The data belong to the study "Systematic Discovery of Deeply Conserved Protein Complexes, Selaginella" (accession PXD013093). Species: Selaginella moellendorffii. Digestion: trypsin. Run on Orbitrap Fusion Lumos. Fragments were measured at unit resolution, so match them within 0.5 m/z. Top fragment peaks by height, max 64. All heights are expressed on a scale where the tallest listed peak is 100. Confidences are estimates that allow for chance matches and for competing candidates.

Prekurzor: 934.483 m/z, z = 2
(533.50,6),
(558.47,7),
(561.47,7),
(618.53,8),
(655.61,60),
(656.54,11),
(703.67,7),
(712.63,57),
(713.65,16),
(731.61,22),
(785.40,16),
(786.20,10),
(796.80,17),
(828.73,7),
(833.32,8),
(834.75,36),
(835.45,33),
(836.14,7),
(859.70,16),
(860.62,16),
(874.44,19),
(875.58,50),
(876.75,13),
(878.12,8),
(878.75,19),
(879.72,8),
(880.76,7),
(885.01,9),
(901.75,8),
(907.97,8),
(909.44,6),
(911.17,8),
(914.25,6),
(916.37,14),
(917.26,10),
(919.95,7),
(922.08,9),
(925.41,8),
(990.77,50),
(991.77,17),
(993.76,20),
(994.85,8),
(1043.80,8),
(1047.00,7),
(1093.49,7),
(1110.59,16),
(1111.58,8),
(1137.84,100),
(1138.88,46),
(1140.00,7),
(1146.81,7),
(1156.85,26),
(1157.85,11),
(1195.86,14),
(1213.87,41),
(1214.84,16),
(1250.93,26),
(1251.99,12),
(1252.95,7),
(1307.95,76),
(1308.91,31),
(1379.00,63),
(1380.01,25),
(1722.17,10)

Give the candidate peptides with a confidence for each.
- IYGGVAGLFDYGPPGSAVK [secure]

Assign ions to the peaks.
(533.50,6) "a6",
(558.47,7) "y6",
(561.47,7) "b6",
(618.53,8) "b7",
(655.61,60) "y7",
(656.54,11) "y7 13C",
(703.67,7) "a8",
(712.63,57) "y8",
(713.65,16) "unknown",
(731.61,22) "b8",
(785.40,16) "unknown",
(786.20,10) "unknown",
(796.80,17) "y17++",
(828.73,7) "unknown",
(833.32,8) "unknown",
(834.75,36) "unknown",
(835.45,33) "unknown",
(836.14,7) "unknown",
(859.70,16) "unknown",
(860.62,16) "unknown",
(874.44,19) "unknown",
(875.58,50) "y9",
(876.75,13) "y9 13C",
(878.12,8) "y18++",
(878.75,19) "b9",
(879.72,8) "b9 13C",
(880.76,7) "unknown",
(885.01,9) "unknown",
(901.75,8) "unknown",
(907.97,8) "unknown",
(909.44,6) "unknown",
(911.17,8) "unknown",
(914.25,6) "unknown",
(916.37,14) "unknown",
(917.26,10) "unknown",
(919.95,7) "unknown",
(922.08,9) "unknown",
(925.41,8) "unknown",
(990.77,50) "y10",
(991.77,17) "y10 13C",
(993.76,20) "b10",
(994.85,8) "b10 13C",
(1043.80,8) "unknown",
(1047.00,7) "unknown",
(1093.49,7) "unknown",
(1110.59,16) "unknown",
(1111.58,8) "unknown",
(1137.84,100) "y11",
(1138.88,46) "y11 13C",
(1140.00,7) "unknown",
(1146.81,7) "unknown",
(1156.85,26) "b11",
(1157.85,11) "b11 13C",
(1195.86,14) "b12-H2O",
(1213.87,41) "b12",
(1214.84,16) "b12 13C",
(1250.93,26) "y12",
(1251.99,12) "y12 13C",
(1252.95,7) "unknown",
(1307.95,76) "y13",
(1308.91,31) "y13 13C",
(1379.00,63) "y14",
(1380.01,25) "y14 13C",
(1722.17,10) "b18"

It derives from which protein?
glycine--tRNA ligase (SELMODRAFT_268427, D8SD08), residues 76 to 94; it is shared, with other genes numbering 1.

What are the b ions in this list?
b6, b7, b8, b9, b10, b11, b12 and b18.

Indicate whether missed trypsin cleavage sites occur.
It has none.